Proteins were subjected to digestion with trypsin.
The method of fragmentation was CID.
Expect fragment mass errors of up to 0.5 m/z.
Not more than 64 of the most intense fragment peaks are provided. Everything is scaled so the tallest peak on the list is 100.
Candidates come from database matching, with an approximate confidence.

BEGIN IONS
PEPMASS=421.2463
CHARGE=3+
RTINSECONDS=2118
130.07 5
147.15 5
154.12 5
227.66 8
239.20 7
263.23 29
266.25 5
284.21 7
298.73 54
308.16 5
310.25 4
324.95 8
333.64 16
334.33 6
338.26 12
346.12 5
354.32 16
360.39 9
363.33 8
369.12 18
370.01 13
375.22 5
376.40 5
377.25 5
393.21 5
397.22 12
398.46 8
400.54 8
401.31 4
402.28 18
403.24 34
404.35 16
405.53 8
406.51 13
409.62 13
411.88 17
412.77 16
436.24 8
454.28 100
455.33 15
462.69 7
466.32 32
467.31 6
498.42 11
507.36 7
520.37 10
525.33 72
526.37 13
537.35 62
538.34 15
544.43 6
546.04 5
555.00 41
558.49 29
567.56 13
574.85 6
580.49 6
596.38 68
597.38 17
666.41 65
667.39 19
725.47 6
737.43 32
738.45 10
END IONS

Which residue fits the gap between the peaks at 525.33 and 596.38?
The separation is 71.05, consistent with alanine (A) at residue mass 71.04.

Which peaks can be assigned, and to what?
mz,ion
130.07,y1-NH3
147.15,y1
263.23,b5²⁺
284.21,y4²⁺
298.73,b6²⁺
333.64,y5²⁺
369.12,y6²⁺ or b4
507.36,b5-H2O
525.33,b5
526.37,b5 M+1
558.49,b10²⁺
574.85,y10²⁺
596.38,b6
597.38,b6 M+1
666.41,y5
667.39,y5 M+1
737.43,y6
738.45,y6 M+1

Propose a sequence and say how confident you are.
IALARAVYQEK
Confidence in the match: high, 95%
Competing matches: none